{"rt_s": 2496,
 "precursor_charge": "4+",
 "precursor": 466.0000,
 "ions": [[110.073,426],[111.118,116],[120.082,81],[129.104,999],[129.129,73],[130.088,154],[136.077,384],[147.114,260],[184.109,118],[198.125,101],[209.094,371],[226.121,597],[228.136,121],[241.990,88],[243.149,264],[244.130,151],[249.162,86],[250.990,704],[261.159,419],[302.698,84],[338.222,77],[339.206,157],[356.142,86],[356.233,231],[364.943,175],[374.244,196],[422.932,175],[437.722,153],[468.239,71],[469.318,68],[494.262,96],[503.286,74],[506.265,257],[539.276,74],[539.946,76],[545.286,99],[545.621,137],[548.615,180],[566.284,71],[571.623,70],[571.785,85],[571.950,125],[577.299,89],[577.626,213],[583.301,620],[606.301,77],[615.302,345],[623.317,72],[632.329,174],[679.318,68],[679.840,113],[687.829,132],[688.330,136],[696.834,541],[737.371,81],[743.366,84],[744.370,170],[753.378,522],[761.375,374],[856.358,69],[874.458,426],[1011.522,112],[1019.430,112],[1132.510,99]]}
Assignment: RAKLYSMHLEEEINK (0.99)
Mods: none
Elemental formula: C81H133N23O25S
Bonds covered: 13 of 14
Protein match: Peptide chain release factor 1-like, mitochondrial (MTRF1L, Q9UGC7)
Residues: 292-306
Protein's organism: Homo sapiens
Precursor neutral mass: 1859.971 Da
Peak assignments: imm H = 110.073, y1-H2O = 129.104, y1-NH3 = 130.088, imm Y = 136.077, y1 = 147.114, internal IN = 228.136, y2-H2O = 243.149, y2-NH3 = 244.130, y2 = 261.159, internal SMH = 356.142, y3-H2O = 356.233, y3 = 374.244, b8^2 = 494.262, y4 = 503.286, y8^2 = 506.265, y13^3 = 545.286, y13^3 isotope = 545.621, y9^2 = 571.785, y10-H2O^2 = 606.301, y10^2 = 615.302, y5 = 632.329, y11-H2O^2 = 687.829, y11-H2O^2 isotope = 688.330, y11^2 = 696.834, y6-H2O = 743.366, b12^2 = 744.370, y12^2 = 753.378, y6 = 761.375, y7 = 874.458, y8 = 1011.522

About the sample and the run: The sample was taken from Homo sapiens. Fragmentation was done with HCD.